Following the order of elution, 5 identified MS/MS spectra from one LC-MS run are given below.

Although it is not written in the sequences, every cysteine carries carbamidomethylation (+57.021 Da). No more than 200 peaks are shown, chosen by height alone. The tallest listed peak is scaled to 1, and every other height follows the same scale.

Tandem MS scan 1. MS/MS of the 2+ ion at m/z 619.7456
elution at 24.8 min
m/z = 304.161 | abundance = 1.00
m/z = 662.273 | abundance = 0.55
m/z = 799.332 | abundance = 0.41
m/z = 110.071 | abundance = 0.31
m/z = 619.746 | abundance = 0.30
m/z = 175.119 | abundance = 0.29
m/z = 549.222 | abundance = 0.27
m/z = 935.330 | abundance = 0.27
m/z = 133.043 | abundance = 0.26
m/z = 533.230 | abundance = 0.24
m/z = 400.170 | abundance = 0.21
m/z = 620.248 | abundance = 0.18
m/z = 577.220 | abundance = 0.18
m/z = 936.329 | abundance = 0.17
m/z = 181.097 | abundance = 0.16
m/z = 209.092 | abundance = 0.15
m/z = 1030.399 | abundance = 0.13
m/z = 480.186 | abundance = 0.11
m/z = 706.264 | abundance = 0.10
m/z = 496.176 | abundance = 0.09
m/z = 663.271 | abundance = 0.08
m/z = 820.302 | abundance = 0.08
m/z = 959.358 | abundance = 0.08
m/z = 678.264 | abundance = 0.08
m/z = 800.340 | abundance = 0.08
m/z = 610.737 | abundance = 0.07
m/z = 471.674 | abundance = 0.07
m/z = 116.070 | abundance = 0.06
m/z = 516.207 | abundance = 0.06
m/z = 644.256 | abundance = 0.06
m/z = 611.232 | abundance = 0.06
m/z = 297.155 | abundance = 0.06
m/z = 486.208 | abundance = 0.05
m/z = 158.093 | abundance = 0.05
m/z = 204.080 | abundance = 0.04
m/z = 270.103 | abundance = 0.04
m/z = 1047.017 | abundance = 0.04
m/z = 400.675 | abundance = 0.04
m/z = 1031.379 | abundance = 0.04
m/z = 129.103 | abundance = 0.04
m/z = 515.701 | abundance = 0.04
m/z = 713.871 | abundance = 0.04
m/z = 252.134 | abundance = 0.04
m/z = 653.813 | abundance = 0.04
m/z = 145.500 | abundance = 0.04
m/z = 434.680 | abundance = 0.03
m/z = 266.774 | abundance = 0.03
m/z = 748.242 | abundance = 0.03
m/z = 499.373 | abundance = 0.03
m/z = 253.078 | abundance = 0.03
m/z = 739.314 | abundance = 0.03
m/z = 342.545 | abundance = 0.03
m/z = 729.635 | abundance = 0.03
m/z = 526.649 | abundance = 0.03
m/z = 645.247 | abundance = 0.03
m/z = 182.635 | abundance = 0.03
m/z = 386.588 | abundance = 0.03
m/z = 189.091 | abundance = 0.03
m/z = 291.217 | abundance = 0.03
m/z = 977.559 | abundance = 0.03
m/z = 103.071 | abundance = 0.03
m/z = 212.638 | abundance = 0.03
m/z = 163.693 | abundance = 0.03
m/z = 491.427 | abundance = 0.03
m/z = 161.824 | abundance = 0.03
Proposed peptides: {"(pyro)-QPACHENDER": "firm"}
Intensity explained: 85%
Ions assigned: 110.071 Imm-H, 133.043 Imm-C(cam), 158.093 y1-NH3+, 175.119 y1+, 181.097 a2+, 209.092 b2+, 252.134 a3+, 304.161 y2+, 400.170 y6++, 400.675 y6++ M+1, 471.674 y7-NH3++, 480.186 y7++, 496.176 int(HEND), 515.701 y8++, 516.207 y4-NH3+, 533.230 y4+, 549.222 a5+, 577.220 b5+, 610.737 parent-H2O++, 619.746 parent++, 620.248 parent++ M+1, 644.256 y5-H2O+, 645.247 y5-NH3+, 662.273 y5+, 663.271 y5+ M+1, 678.264 a6+, 706.264 b6+, 799.332 y6+, 800.340 y6+ M+1, 820.302 b7+, 935.330 b8+, 936.329 b8+ M+1, 959.358 y7+, 1030.399 y8+

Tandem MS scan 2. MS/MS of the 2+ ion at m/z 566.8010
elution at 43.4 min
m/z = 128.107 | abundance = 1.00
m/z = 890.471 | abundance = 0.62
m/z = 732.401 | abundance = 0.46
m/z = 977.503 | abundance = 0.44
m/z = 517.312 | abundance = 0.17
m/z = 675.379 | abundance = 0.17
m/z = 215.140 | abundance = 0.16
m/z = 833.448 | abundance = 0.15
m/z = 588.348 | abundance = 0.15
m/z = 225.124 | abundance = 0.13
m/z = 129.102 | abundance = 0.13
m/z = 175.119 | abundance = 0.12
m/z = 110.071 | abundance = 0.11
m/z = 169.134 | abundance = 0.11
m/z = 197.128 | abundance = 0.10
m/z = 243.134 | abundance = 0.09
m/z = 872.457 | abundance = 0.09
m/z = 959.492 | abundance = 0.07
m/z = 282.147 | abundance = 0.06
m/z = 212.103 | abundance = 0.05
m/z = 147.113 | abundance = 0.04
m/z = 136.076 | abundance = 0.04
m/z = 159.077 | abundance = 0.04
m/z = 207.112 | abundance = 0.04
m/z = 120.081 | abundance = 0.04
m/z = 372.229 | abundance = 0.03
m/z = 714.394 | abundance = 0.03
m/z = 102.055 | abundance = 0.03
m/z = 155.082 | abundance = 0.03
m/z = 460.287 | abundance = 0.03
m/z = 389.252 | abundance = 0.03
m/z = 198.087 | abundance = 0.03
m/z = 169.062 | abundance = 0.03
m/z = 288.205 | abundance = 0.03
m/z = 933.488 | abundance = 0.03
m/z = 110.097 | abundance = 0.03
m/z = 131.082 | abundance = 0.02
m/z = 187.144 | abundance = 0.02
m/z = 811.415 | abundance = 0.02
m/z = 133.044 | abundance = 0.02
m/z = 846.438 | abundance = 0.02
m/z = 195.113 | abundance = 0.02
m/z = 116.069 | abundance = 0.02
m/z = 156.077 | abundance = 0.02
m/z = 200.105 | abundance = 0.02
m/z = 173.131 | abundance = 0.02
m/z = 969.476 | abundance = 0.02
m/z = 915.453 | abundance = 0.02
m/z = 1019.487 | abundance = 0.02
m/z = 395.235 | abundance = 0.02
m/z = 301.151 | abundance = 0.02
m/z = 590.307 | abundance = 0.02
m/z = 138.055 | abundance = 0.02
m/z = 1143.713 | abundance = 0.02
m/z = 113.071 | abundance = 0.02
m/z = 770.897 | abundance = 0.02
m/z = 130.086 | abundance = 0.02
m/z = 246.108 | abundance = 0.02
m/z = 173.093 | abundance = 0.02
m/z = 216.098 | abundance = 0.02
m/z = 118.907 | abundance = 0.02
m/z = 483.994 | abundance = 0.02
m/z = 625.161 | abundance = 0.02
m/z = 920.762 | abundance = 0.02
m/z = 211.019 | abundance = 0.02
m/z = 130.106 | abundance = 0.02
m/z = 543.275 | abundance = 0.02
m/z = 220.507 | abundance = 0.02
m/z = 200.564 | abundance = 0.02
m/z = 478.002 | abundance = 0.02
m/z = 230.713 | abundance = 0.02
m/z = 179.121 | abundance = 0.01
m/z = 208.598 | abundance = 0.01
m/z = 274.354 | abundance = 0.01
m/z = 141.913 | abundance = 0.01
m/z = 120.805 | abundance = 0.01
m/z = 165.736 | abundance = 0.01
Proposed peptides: {"(ac)-LSGTGSAGATIR": "firm"}
Intensity explained: 75%
Ions assigned: 128.107 a1+, 131.082 int(GT-CO), 155.082 int(AT-H2O), 159.077 int(GT), 173.093 int(AT), 175.119 y1+, 198.087 int(GTG-H2O), 200.105 int(AGA), 215.140 a2+, 216.098 int(GTG), 225.124 b2-H2O+, 243.134 b2+, 246.108 int(SGT), 282.147 b3-H2O+, 288.205 y2+, 301.151 int(AGAT), 372.229 y3-NH3+, 389.252 y3+, 460.287 y4+, 517.312 y5+, 588.348 y6+, 675.379 y7+, 714.394 y8-H2O+, 732.401 y8+, 833.448 y9+, 872.457 y10-H2O+, 890.471 y10+, 959.492 y11-H2O+, 977.503 y11+

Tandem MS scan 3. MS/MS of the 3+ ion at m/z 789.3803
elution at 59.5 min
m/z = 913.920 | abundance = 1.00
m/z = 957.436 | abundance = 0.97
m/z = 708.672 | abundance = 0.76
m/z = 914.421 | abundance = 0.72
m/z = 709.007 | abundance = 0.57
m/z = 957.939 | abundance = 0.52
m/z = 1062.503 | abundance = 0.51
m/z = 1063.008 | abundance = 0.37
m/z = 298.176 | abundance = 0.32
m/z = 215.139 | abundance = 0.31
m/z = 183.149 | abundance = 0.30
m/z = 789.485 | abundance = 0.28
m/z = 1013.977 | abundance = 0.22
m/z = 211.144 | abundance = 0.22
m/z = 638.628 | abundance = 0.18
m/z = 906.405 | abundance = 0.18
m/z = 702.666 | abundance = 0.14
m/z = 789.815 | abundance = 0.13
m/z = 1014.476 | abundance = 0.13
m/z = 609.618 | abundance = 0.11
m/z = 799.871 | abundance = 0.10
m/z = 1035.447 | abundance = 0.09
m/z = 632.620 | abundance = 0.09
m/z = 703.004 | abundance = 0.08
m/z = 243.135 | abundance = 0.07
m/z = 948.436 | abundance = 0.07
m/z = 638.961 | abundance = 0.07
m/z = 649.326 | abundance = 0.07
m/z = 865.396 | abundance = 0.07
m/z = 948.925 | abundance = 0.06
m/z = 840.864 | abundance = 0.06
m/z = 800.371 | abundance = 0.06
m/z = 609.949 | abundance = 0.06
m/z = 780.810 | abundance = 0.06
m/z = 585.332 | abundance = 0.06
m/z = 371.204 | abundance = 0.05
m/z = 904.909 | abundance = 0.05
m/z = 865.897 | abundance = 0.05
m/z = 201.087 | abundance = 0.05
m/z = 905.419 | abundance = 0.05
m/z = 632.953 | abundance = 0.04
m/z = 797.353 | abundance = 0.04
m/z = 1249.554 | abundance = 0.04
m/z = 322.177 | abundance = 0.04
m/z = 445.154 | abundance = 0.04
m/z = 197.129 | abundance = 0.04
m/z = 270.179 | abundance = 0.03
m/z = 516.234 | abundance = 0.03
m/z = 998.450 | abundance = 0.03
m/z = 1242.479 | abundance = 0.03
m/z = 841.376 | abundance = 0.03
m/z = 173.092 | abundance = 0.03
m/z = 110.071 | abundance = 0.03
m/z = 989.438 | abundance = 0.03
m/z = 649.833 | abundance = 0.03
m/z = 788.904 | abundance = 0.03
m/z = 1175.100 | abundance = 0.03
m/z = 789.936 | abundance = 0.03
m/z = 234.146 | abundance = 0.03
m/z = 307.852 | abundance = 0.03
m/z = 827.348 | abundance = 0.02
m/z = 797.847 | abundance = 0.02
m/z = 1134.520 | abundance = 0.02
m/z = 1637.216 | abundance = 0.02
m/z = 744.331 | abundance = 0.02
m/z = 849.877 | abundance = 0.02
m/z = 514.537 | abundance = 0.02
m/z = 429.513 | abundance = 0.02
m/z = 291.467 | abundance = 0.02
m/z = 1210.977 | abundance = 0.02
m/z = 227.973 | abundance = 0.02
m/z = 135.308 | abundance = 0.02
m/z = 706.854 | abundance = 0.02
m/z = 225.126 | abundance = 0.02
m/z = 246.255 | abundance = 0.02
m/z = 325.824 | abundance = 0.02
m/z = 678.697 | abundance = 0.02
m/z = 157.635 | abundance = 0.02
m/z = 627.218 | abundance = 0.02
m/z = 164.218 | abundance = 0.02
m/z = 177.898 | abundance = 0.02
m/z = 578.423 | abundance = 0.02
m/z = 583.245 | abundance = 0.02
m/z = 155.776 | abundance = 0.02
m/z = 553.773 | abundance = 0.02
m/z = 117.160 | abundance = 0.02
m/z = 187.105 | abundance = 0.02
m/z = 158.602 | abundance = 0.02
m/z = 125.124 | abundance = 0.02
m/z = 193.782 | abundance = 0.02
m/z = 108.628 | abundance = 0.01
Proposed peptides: {"EIPLSPMGEDSAPRDADTLHSK": "firm"}
Intensity explained: 74%
Ions assigned: 110.071 Imm-H, 183.149 int(IP-CO), 211.144 int(IP), 215.139 a2+, 225.126 b2-H2O+, 234.146 y2+, 243.135 b2+, 298.176 int(PLS), 322.177 b3-H2O+, 371.204 y3+, 585.332 y5+, 649.326 y12++, 649.833 y12++ M+1, 706.854 y13++, 708.672 y20+++, 709.007 y20+++ M+1, 799.871 y15++, 800.371 y15++ M+1, 865.396 y16++, 865.897 y16++ M+1, 904.909 y17-H2O++, 913.920 y17++, 914.421 y17++ M+1, 948.436 y18-H2O++, 948.925 y18-NH3++, 957.436 y18++, 957.939 y18++ M+1, 1013.977 y19++, 1014.476 y19++ M+1, 1062.503 y20++, 1063.008 y20++ M+1

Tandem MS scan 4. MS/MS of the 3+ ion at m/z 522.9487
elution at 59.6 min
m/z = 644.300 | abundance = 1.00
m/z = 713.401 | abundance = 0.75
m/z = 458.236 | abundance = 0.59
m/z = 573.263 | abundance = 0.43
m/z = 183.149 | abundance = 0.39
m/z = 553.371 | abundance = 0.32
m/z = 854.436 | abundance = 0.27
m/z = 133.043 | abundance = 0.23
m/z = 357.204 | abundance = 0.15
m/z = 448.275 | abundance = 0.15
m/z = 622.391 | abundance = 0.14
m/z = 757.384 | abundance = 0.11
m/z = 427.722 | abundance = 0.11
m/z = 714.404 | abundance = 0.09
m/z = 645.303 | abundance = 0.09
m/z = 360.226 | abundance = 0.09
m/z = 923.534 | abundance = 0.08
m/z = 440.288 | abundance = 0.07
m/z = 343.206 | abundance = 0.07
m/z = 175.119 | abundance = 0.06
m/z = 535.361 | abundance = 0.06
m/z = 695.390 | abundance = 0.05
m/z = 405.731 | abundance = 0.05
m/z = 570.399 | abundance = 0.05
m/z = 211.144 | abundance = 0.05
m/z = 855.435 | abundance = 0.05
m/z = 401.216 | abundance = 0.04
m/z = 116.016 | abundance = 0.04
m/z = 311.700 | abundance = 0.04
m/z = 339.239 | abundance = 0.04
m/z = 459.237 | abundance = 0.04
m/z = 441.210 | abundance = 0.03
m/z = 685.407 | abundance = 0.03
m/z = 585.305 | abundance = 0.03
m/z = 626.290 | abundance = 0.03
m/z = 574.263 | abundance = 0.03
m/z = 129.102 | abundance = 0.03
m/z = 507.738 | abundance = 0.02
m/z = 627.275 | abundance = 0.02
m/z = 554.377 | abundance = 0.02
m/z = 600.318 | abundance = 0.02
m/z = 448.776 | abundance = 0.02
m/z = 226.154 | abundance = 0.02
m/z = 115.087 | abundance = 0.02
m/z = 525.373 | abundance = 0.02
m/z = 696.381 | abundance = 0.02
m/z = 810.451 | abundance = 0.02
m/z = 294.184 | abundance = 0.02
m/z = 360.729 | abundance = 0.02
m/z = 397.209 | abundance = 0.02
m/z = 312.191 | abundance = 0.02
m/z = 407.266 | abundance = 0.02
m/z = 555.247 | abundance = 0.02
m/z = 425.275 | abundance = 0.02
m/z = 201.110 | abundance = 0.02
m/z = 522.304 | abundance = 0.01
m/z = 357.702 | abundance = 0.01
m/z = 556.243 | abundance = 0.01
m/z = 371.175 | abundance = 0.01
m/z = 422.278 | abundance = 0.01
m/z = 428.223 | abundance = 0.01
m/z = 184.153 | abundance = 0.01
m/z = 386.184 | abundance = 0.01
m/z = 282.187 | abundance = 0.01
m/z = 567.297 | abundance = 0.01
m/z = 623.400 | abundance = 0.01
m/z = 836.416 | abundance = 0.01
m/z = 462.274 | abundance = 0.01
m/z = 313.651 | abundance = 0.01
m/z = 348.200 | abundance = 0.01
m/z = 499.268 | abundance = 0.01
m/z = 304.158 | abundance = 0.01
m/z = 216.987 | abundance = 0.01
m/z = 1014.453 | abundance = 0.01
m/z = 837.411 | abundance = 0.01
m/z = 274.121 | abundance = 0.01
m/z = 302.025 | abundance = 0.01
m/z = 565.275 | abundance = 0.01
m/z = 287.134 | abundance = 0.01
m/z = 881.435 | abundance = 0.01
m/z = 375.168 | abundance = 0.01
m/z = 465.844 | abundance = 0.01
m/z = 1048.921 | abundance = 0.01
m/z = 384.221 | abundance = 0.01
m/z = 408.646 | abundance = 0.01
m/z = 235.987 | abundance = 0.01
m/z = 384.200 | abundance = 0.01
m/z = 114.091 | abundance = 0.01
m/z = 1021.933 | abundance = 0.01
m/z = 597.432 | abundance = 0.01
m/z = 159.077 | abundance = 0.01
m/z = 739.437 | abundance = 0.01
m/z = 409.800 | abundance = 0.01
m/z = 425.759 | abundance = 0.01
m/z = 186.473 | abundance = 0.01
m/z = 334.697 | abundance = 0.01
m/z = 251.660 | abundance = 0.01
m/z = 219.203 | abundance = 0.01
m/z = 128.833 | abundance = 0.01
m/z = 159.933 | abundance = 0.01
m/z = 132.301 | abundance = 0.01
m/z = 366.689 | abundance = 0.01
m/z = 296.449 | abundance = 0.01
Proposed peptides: {"KPLTICPIADGPER": "firm"}
Intensity explained: 84%
Ions assigned: 133.043 Imm-C(cam), 175.119 y1+, 183.149 int(PL-CO), 184.153 int(PL-CO) M+1, 201.110 y3++, 211.144 int(PL), 226.154 b2+, 274.121 int(IC), 287.134 y5++, 304.158 y2+, 312.191 int(PLT), 313.651 y6-H2O++, 339.239 b3+, 348.200 b6-H2O++, 357.204 b6++, 357.702 b6++ M+1, 371.175 int(ICP), 375.168 int(TIC), 397.209 int(PIAD), 401.216 y3+, 405.731 b7++, 422.278 b4-H2O+, 425.275 int(PLTI), 427.722 y8++, 428.223 y8++ M+1, 440.288 b4+, 441.210 y4-NH3+, 458.236 y4+, 459.237 y4+ M+1, 462.274 b8++, 507.738 y9++, 525.373 a5+, 535.361 b5-H2O+, 553.371 b5+, 554.377 b5+ M+1, 555.247 y5-H2O+, 573.263 y5+, 574.263 y5+ M+1, 585.305 int(PLTIC), 626.290 y6-H2O+, 627.275 y6-NH3+, 644.300 y6+, 645.303 y6+ M+1, 685.407 a6+, 695.390 b6-H2O+, 696.381 b6-NH3+, 713.401 b6+, 714.404 b6+ M+1, 757.384 y7+, 810.451 b7+, 854.436 y8+, 855.435 y8+ M+1, 923.534 b8+

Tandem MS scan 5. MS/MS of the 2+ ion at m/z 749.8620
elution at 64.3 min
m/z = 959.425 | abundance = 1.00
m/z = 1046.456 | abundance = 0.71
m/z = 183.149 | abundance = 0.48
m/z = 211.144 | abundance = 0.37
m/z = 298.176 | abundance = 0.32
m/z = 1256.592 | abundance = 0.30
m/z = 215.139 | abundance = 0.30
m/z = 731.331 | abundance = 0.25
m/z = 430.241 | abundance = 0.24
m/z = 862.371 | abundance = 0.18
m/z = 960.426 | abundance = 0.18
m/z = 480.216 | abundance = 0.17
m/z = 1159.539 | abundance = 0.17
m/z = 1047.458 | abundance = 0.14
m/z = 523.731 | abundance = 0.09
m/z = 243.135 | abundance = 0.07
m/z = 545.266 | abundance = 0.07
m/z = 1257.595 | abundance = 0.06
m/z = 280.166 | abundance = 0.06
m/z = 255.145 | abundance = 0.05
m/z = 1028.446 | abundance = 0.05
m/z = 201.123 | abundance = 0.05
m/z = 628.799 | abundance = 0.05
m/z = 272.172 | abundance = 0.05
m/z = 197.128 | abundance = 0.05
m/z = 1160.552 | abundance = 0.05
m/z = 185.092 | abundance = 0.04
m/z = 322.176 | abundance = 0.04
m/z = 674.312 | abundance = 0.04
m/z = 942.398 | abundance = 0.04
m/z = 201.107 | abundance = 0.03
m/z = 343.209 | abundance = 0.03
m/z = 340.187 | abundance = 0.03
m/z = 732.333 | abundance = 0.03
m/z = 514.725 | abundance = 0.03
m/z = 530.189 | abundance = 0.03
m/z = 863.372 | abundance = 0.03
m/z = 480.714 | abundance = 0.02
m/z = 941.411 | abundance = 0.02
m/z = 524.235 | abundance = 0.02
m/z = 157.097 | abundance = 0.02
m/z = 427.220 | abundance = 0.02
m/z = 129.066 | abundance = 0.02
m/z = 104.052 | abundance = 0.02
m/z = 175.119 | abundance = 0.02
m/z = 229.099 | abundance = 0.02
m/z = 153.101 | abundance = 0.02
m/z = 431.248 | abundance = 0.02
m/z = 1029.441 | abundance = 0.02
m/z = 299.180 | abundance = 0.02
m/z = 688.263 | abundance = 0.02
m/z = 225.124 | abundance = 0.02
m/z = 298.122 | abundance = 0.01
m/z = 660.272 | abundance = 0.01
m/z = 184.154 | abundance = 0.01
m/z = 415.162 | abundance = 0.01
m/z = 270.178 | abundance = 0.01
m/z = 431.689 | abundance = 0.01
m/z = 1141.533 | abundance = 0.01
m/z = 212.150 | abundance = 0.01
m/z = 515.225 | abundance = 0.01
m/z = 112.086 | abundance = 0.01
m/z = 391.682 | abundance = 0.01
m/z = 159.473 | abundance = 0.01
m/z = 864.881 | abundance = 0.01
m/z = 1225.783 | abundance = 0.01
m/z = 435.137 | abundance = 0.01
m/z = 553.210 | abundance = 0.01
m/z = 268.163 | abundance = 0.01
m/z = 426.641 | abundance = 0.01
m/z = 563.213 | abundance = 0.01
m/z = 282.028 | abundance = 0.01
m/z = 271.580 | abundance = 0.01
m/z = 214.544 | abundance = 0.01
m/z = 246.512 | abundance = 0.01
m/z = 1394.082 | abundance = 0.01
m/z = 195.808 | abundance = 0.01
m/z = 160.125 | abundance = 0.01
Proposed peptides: {"EIPLSPMGEDSAPR": "firm"}
Intensity explained: 95%
Ions assigned: 104.052 Imm-M, 112.086 Imm-R-NH3, 157.097 int(SP-CO), 175.119 y1+, 183.149 int(IP-CO), 184.154 int(IP-CO) M+1, 185.092 int(SP), 201.107 int(PM-CO), 201.123 int(LS), 211.144 int(IP), 215.139 a2+, 225.124 b2-H2O+, 229.099 int(PM), 243.135 b2+, 255.145 y2-NH3+, 272.172 y2+, 280.166 int(PLS-H2O), 298.176 int(PLS), 299.180 int(PLS) M+1, 322.176 b3-H2O+, 340.187 b3+, 343.209 y3+, 415.162 int(PMGE), 430.241 y4+, 431.248 y4+ M+1, 431.689 y8++, 480.216 y9++, 480.714 y9++ M+1, 514.725 y10-H2O++, 515.225 y10-H2O++ M+1, 523.731 y10++, 524.235 y10++ M+1, 530.189 int(PMGED), 545.266 y5+, 628.799 y12++, 674.312 y6+, 731.331 y7+, 732.333 y7+ M+1, 862.371 y8+, 863.372 y8+ M+1, 941.411 y9-H2O+, 942.398 y9-NH3+, 959.425 y9+, 960.426 y9+ M+1, 1028.446 y10-H2O+, 1029.441 y10-H2O+ M+1, 1046.456 y10+, 1047.458 y10+ M+1, 1141.533 y11-H2O+, 1159.539 y11+, 1160.552 y11+ M+1, 1256.592 y12+, 1257.595 y12+ M+1

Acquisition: The sample derives from Homo sapiens. Proteins were digested with trypsin. Dissociation method: HCD.